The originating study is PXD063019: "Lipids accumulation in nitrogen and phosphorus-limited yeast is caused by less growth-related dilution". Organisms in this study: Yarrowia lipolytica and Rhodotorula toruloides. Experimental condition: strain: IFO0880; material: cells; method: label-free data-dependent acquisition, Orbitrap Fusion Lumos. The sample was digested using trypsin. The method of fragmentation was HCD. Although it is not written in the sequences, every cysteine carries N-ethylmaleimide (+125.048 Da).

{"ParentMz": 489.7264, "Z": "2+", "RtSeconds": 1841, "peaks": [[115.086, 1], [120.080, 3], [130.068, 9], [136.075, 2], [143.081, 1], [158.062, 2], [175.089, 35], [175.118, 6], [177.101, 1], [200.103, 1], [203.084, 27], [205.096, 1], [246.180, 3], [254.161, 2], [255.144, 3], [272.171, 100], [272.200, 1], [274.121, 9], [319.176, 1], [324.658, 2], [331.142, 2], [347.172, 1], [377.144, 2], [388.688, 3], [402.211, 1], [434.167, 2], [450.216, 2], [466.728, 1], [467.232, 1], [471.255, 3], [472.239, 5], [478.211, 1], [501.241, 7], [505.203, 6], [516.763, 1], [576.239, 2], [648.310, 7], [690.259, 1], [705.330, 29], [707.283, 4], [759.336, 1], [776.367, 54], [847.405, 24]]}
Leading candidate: MAAGFNDPR - 0.99
Mods: none; Formula: C41H63N13O13S; Theoretical neutral mass: 977.4389 Da; Explained intensity: 90%; Bond coverage: 7 of 8; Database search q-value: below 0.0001; Measured neutral mass: 977.438 Da; Specificity: one end was not made by the enzyme; Stretches of unproven order: N6-D7
Ion assignments:
ion	m/z
int AA-CO	115.09
Imm-F	120.08
int AA	143.08
a2	175.09
y1	175.12
int GF-CO	177.10
int AAG	200.10
b2	203.08
int GF	205.10
y2-H2O	254.16
y2-NH3	255.14
y2	272.17
b3	274.12
y5++	324.66
b4	331.14
int AAGF	347.17
int FND	377.14
y7++	388.69
int GFND	434.17
a5	450.22
b5	478.21
y4	501.24
y5	648.31
b7-NH3	690.26
y6	705.33
b7	707.28
y7-NH3	759.34
y7	776.37
y8	847.41